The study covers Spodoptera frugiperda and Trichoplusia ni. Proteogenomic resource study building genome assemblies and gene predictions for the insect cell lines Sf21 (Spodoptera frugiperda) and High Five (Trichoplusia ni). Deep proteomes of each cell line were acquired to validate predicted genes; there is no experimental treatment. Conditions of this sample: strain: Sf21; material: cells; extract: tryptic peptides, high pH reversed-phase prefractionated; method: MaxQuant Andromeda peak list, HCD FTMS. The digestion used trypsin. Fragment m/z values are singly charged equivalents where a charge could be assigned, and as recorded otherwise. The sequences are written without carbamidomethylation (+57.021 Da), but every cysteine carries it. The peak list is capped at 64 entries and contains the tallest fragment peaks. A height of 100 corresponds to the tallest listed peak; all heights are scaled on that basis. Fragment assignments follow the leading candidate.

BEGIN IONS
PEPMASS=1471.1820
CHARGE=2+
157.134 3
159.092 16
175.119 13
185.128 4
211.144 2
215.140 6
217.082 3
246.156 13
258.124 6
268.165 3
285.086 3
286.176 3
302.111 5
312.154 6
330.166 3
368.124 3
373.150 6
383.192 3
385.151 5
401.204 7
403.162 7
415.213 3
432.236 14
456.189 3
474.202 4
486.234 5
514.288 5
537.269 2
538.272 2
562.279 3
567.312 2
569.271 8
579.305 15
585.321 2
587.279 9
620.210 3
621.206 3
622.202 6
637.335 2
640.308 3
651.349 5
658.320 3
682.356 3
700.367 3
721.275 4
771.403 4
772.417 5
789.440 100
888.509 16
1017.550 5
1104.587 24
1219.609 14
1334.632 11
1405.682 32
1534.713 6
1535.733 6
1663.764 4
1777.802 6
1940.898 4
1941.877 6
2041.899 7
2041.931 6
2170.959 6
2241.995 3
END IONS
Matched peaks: a2 at 157.134; immonium W at 159.092; y1 at 175.119; b2 at 185.128; int PI at 211.144; int TL at 215.140; int DT at 217.082; y2 at 246.156; int AW at 258.124; int TLA-H2O at 268.165; int TLA at 286.176; int WD at 302.111; int DTL-H2O at 312.154; int DTL at 330.166; int AWD at 373.150; int WDT-H2O at 385.151; int DTLA at 401.204; int WDT at 403.162; y3-NH3 at 415.213; y3 at 432.236; int AWDT at 474.202; b4 at 486.234; y4-NH3 at 562.279; b5-H2O at 569.271; y4 at 579.305; b5 at 587.279; b6-H2O at 682.356; b6 at 700.367; b7 at 771.403; y6-NH3 at 772.417; y6 at 789.440; y7 at 888.509; y8 at 1017.550; y9 at 1104.587; y10 at 1219.609; y11 at 1334.632; y12 at 1405.682; y13 at 1534.713; y14 at 1663.764; y15 at 1777.802; y17 at 2041.899; y18 at 2170.959; y19 at 2241.995
ID: LAWDTLAETYNEEADDSEVPIFWAR (near certain)
Chemical formula: C133H189N31O45; Calculated monoisotopic mass: 2940.3454 Da; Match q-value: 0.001; Protein: Squamous cell carcinoma antigen recognized by T-cells 3 isoform X1 (LOC118274645, A0A9R0DCK6); Protein positions: 428-452; Organism: Spodoptera frugiperda; Neutral mass: 2940.349 Da